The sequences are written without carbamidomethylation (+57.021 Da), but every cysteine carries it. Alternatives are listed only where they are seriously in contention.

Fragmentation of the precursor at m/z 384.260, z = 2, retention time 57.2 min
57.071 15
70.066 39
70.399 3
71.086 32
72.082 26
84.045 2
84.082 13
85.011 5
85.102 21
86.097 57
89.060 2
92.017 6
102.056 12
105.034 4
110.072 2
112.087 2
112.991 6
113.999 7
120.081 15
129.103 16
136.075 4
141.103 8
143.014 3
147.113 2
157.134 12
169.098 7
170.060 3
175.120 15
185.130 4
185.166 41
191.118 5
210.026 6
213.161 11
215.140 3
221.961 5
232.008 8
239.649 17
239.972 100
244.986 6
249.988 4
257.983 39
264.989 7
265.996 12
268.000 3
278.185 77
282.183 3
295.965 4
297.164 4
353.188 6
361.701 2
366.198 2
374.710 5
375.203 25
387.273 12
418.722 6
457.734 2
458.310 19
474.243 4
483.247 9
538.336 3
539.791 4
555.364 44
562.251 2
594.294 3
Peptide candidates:
* LVPALVR, fairly confident, 85%
* something unlisted, doubtful, 15%
PTMs: none
Molecular formula: C36H66N10O8
Calculated monoisotopic mass: 766.5065 Da
Share of listed intensity explained: 45%
Cleavages seen: 4 of 6
Order not fixed by the main ion series: L1-V2, L5-V6
Labelled peaks: 70.066 -> immonium P; 72.082 -> immonium V; 86.097 -> immonium L/I; 112.087 -> immonium R-NH3; 141.103 -> int(PA-CO); 157.134 -> int(AL-CO); 169.098 -> int(PA); 175.120 -> y(1); 185.130 -> int(AL); 185.166 -> a(2); 213.161 -> b(2); 278.185 -> y(5)++; 282.183 -> int(PAL); 387.273 -> y(3); 458.310 -> y(4); 538.336 -> y(5)-NH3; 555.364 -> y(5)

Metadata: Cleaved with trypsin. Analysis was carried out on Q Exactive.